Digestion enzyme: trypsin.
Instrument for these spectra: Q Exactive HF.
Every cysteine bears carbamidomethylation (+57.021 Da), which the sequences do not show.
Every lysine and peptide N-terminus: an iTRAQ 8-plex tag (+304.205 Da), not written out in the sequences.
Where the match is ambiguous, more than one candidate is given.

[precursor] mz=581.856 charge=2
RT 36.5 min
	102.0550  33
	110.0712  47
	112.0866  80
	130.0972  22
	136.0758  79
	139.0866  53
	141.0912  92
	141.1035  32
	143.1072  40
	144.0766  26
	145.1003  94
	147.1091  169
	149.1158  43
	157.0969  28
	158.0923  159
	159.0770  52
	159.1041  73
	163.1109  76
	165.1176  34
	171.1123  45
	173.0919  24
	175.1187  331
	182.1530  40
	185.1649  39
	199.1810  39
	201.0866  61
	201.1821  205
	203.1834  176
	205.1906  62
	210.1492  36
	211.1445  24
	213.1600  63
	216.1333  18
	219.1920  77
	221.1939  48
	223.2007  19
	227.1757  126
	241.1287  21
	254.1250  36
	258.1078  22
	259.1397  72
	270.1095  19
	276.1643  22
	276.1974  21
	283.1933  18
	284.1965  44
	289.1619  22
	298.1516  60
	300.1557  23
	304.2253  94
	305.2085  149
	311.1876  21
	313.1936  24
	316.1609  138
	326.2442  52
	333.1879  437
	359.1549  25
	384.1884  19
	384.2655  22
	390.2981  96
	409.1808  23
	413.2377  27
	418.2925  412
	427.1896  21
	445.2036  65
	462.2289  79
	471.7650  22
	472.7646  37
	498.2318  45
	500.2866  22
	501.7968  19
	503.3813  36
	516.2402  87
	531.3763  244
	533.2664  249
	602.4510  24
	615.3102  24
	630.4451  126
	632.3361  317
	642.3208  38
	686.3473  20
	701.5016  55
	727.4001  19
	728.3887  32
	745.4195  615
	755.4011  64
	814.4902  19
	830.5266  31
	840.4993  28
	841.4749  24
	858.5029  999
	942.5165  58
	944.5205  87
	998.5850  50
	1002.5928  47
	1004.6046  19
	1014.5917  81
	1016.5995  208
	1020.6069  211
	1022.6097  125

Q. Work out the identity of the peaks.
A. 745.4195 [y7], 333.1879 [y3], 418.2925 [b1], 175.1187 [y1], 632.3361 [y6], 533.2664 [y5], 531.3763 [b2], 158.0923 [y1-NH3], 316.1609 [y3-NH3], 630.4451 [b3], 390.2981 [a1], 516.2402 [y5-NH3], 112.0866 [immonium R-NH3], 462.2289 [y4], 259.1397 [y2-NH3], 445.2036 [y4-NH3], 213.1600 [LV internal], 201.0866 [AE internal], 159.0770 [GT internal], 171.1123 [VA internal], 284.1965 [LVA internal], 185.1649 [LV-CO internal], 503.3813 [a2], 102.0550 [immonium E], 728.3887 [y7-NH3], 830.5266 [b5], 413.2377 [LVAE internal], 359.1549 [AEGT internal], 615.3102 [y6-NH3], 173.0919 [AE-CO internal], 602.4510 [a3], 300.1557 [VAE internal], 258.1078 [AEG internal], 276.1643 [y2], 727.4001 [y7-H2O]

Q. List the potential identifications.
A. ILVAEGTR (0.99)